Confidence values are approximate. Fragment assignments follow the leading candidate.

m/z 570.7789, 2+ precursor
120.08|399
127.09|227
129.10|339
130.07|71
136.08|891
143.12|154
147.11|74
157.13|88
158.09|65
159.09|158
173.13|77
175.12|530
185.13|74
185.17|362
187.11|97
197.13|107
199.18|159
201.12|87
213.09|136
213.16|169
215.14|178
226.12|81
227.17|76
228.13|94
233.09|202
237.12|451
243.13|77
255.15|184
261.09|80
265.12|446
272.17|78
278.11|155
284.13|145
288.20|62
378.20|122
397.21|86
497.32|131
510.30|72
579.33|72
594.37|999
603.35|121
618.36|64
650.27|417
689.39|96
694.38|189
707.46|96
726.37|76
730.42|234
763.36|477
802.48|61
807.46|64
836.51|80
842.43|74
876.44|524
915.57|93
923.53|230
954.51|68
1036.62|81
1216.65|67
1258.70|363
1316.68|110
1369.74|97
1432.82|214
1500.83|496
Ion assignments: 136.08: immonium Y, 175.12: y1, 876.44: y6, 763.36: y5, 237.12: a2, 265.12: b2, 650.27: y4, 159.09: immonium W, 378.20: b3, 158.09: y1-NH3
Top candidate: TYLLWC[+57.0215]ER
Chance of being right: 95%
Elemental formula: C52H77N13O14S | Calculated monoisotopic mass: 1139.5434 Da | Share of listed intensity explained: 33% | Bonds covered: 4 of 7 | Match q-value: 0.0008 | Protein: tRNA sulfurtransferase (thiI, A0A2T4XZG5) | Position in protein: 451-458 | Organism: Enterobacter cloacae | Neutral mass: 1139.543 Da

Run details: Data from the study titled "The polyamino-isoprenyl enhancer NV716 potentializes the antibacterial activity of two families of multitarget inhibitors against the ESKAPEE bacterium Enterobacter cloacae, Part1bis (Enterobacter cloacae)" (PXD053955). Organism: Enterobacter cloacae. Experimental condition: strain: ATCC 23355; material: cell lysate; extract: streptavidin enrichment of click-labelled proteins. Digest: trypsin. Spectra from Q Exactive Plus. Multiply charged fragments may be listed at their singly charged m/z, since the data were charge-deconvoluted.